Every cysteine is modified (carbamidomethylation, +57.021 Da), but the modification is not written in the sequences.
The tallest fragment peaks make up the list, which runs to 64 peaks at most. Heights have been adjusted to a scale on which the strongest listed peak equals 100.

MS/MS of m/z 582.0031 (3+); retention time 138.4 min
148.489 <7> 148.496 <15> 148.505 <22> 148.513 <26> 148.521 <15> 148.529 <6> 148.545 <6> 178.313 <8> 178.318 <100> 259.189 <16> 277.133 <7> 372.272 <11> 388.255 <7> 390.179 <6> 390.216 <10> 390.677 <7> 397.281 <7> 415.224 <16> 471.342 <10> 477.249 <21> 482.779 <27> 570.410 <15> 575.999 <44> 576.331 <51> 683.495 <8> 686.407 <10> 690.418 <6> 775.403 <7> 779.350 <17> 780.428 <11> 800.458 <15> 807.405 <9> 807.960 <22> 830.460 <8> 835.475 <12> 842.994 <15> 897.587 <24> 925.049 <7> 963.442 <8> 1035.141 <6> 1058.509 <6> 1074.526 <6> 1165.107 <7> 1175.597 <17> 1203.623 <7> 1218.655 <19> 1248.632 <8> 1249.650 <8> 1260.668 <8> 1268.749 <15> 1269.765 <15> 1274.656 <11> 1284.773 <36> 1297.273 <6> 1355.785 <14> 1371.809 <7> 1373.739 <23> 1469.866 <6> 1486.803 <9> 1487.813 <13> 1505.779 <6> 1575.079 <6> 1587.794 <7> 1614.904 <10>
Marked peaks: 1284.773 = y11 | 1371.809 = y12 | 686.407 = y12++ | 259.189 = z2 | 372.272 = z3 | 471.342 = z4 | 570.410 = z5 | 683.495 = z6 | 897.587 = z8 | 1268.749 = z11 | 1355.785 = z12 | 800.458 = z14++ | 277.133 = c2 | 390.216 = c3 | 477.249 = c4 | 963.442 = c8 | 1175.597 = c10 | 1274.656 = c11 | 1373.739 = c12 | 1486.803 = c13 | 1614.904 = c14 | 807.960 = c14++ | 1269.765 = z11+H | 575.999 = precursor-H2O+++ | 576.331 = precursor-NH3+++ | 1487.813 = c13 isotope
Best hit: QMISELEDVLVVLKK
How sure: firm
Next best: n/a
PTMs: none; Error: +1.3 ppm; Share of listed intensity explained: 48%; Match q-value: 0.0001; Residues the ladder does not order: E5-E7

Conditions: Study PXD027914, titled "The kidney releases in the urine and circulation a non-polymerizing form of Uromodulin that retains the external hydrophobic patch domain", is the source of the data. Conditions of this sample: organism: Homo sapiens; method: Orbitrap Fusion Lumos, trypsin digest, EThcD. Cleavage enzyme: trypsin. MS/MS fragmentation: EThcD.